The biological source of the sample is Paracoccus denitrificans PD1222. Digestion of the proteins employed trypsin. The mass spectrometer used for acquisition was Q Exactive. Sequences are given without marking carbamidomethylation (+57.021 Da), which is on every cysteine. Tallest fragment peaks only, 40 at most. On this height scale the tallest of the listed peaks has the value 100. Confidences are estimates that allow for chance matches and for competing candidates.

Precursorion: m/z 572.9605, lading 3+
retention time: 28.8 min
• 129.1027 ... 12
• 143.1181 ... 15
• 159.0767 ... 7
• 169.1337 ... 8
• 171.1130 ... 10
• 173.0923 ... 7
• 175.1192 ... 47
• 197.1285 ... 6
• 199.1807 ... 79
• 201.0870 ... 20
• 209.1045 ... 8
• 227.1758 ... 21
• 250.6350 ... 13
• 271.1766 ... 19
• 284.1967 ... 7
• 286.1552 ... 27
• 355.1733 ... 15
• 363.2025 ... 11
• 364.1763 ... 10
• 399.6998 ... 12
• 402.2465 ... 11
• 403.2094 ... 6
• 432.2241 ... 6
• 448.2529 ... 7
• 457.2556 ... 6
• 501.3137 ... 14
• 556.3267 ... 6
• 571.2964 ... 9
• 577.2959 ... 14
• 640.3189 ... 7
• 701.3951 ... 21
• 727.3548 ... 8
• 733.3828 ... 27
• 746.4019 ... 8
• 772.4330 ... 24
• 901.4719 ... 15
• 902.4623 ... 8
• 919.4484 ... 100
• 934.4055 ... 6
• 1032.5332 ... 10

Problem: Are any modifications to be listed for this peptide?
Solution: No, none to report.

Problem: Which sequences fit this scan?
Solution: HAPPPASSAEAEAVQVR (confident)

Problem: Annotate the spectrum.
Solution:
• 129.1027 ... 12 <none>
• 143.1181 ... 15 <none>
• 159.0767 ... 7 <none>
• 169.1337 ... 8 <none>
• 171.1130 ... 10 <none>
• 173.0923 ... 7 <none>
• 175.1192 ... 47 <y1>
• 197.1285 ... 6 <none>
• 199.1807 ... 79 <none>
• 201.0870 ... 20 <none>
• 209.1045 ... 8 <b2>
• 227.1758 ... 21 <none>
• 250.6350 ... 13 <b5++>
• 271.1766 ... 19 <none>
• 284.1967 ... 7 <none>
• 286.1552 ... 27 <b6++>
• 355.1733 ... 15 <none>
• 363.2025 ... 11 <APPP internal>
• 364.1763 ... 10 <b8-H2O++>
• 399.6998 ... 12 <b9-H2O++>
• 402.2465 ... 11 <y3>
• 403.2094 ... 6 <b4>
• 432.2241 ... 6 <none>
• 448.2529 ... 7 <none>
• 457.2556 ... 6 <none>
• 501.3137 ... 14 <y4>
• 556.3267 ... 6 <none>
• 571.2964 ... 9 <b6>
• 577.2959 ... 14 <none>
• 640.3189 ... 7 <b7-H2O>
• 701.3951 ... 21 <y6>
• 727.3548 ... 8 <b8-H2O>
• 733.3828 ... 27 <none>
• 746.4019 ... 8 <none>
• 772.4330 ... 24 <y7>
• 901.4719 ... 15 <y8>
• 902.4623 ... 8 <none>
• 919.4484 ... 100 <none>
• 934.4055 ... 6 <none>
• 1032.5332 ... 10 <none>

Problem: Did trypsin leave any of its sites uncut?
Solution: There are none.

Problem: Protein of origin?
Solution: Uncharacterized protein (Pden_1882, A1B383), residues 31 to 47.

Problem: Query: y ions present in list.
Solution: y1, y3, y4, y6, y7 and y8.

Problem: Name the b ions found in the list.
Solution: b2, b4, b5 and b6.